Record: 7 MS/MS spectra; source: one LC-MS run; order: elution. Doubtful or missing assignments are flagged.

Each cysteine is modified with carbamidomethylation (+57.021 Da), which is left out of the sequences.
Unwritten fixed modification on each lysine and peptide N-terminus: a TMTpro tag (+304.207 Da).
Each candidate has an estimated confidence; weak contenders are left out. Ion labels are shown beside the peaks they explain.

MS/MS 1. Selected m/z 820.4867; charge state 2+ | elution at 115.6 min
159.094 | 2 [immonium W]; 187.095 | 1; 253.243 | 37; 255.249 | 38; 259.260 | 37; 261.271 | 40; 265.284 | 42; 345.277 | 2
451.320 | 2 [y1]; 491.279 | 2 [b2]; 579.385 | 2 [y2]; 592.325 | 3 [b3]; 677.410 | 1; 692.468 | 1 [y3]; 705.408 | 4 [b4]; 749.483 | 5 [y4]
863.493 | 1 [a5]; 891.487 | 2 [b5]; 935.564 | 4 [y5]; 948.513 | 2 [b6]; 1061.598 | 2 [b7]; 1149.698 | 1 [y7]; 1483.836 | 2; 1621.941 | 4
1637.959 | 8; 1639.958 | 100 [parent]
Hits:
#1 ADTLWGIQK (prob. 90%)

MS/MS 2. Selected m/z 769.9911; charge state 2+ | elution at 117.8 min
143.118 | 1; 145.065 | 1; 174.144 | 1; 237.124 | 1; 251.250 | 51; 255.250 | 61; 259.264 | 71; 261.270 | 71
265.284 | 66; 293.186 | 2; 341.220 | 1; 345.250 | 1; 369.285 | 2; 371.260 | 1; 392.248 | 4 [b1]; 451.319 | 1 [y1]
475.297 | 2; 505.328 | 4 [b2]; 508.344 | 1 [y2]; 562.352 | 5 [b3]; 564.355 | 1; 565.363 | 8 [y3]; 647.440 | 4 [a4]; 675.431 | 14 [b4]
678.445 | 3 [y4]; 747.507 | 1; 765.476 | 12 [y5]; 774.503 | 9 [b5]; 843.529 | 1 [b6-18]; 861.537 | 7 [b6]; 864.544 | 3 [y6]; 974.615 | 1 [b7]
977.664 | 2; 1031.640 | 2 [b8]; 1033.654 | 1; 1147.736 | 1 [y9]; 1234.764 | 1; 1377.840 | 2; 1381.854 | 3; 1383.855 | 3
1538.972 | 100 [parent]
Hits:
#1 SLGLVSLGGK (prob. 90%)

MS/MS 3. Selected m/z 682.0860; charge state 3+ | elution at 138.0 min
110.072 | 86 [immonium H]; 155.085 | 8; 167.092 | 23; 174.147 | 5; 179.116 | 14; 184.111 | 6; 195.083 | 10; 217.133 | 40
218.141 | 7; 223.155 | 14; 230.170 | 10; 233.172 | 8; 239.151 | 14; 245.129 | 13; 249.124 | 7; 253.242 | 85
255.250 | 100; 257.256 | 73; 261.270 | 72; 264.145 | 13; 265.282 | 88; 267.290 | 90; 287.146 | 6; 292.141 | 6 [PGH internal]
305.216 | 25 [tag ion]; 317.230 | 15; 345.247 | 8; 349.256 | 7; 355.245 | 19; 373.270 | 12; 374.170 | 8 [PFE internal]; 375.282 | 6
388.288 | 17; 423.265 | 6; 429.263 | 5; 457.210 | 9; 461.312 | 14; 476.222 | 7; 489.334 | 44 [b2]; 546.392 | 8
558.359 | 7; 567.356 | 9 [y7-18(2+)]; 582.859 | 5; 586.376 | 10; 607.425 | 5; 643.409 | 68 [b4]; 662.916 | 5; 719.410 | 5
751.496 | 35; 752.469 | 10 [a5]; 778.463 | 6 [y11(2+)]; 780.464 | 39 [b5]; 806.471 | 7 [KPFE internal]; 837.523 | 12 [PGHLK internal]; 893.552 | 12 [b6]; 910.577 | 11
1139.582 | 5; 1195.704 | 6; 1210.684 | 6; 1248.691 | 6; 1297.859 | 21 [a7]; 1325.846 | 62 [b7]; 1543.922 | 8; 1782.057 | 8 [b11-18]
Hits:
#1 ALPGHLKPFETLL (prob. 65%)

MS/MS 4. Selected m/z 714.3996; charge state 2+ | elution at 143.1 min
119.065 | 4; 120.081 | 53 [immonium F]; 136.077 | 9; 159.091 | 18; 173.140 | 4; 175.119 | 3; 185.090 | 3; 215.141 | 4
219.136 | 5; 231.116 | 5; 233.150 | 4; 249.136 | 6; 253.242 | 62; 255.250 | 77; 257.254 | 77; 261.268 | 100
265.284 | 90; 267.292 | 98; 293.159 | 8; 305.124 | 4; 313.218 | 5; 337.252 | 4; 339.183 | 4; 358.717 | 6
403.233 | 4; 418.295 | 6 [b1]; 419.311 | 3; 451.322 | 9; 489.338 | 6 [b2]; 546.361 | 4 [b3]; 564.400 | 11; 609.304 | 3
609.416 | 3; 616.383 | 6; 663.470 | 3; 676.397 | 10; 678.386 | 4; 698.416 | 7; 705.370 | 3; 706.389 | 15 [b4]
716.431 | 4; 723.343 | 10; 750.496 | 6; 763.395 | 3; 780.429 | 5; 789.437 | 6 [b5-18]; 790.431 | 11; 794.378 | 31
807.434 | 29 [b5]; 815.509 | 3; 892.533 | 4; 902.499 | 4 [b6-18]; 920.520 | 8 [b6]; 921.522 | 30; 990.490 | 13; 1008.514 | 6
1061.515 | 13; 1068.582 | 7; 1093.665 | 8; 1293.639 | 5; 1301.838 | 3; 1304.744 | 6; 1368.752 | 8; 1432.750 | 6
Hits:
#1 LAGCTIFITGA (prob. 65%)

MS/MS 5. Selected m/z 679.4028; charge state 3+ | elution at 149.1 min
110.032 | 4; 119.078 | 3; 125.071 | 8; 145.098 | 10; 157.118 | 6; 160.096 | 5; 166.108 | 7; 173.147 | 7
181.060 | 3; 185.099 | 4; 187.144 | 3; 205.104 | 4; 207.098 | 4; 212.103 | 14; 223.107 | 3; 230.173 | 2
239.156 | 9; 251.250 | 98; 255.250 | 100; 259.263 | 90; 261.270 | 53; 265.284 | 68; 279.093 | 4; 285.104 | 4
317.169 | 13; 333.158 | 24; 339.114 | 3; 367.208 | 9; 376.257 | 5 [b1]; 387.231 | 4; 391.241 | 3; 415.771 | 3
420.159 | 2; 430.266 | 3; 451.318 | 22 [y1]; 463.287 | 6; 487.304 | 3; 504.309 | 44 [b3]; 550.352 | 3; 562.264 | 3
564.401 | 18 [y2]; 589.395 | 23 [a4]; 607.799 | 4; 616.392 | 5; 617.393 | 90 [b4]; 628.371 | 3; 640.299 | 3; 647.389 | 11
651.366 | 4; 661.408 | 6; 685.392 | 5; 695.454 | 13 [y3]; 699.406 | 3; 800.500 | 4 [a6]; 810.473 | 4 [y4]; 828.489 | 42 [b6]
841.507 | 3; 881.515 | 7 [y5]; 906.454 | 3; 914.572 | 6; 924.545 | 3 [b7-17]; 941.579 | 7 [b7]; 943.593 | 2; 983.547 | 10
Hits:
#1 AAGIPNLITADMIK (prob. 99%)

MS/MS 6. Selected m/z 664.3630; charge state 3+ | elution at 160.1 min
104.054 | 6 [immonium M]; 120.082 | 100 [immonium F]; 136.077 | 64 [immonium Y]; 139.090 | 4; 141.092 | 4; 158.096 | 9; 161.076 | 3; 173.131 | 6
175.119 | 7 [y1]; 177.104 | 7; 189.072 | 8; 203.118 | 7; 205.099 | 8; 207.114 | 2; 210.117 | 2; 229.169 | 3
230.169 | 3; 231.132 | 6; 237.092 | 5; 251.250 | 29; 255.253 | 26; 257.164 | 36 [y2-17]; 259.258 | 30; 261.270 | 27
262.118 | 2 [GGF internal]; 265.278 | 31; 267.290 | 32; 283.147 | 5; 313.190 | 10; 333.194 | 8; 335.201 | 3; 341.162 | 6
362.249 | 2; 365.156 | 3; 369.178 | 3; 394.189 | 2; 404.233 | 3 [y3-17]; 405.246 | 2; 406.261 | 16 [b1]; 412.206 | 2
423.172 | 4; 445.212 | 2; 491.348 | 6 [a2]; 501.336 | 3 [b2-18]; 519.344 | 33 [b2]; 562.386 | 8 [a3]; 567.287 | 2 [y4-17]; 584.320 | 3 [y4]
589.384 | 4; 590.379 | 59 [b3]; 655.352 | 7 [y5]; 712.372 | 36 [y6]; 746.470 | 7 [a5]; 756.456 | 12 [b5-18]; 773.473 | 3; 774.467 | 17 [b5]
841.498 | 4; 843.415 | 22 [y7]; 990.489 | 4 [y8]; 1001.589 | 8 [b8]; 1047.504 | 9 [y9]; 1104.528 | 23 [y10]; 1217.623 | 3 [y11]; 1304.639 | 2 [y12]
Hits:
#1 TLAPSLGGFMGAYFVR (prob. 99%)

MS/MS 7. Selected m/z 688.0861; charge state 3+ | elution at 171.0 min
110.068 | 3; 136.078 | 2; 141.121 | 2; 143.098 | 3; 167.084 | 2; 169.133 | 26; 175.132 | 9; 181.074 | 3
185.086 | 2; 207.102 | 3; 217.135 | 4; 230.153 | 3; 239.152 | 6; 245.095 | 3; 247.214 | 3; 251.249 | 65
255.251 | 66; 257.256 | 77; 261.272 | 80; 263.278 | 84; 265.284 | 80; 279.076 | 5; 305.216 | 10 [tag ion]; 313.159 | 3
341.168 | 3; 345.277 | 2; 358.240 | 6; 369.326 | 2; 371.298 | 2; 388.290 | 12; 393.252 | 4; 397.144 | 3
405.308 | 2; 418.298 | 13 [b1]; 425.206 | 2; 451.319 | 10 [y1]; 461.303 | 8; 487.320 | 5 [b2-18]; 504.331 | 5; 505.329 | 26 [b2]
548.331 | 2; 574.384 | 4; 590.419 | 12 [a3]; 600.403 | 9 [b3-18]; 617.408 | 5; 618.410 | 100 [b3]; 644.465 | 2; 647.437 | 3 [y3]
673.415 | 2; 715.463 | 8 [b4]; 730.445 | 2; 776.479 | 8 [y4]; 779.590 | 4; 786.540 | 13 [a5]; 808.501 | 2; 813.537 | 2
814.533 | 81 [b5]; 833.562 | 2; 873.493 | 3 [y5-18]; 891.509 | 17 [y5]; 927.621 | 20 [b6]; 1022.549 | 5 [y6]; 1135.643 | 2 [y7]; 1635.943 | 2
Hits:
#1 ISLPVILMDET[-18.0106]LK (prob. 70%)
#2 ISLPVILMDE[-18.0106]TLK (prob. 10%)
#3 ISLPVILMD[-18.0106]ETLK (prob. 5%)
Same sequence; the site is what is uncertain.

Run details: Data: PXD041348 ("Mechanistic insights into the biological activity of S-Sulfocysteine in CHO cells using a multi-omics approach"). The material is from Cricetulus griseus. Experimental condition: run type: fraction series; strain: CHO-K1 GS; material: cells; extract: tryptic peptides, high pH reversed-phase fraction; fraction: fraction 4. The peptides come from proteins digested with trypsin. Mass spectrometer: timsTOF Pro.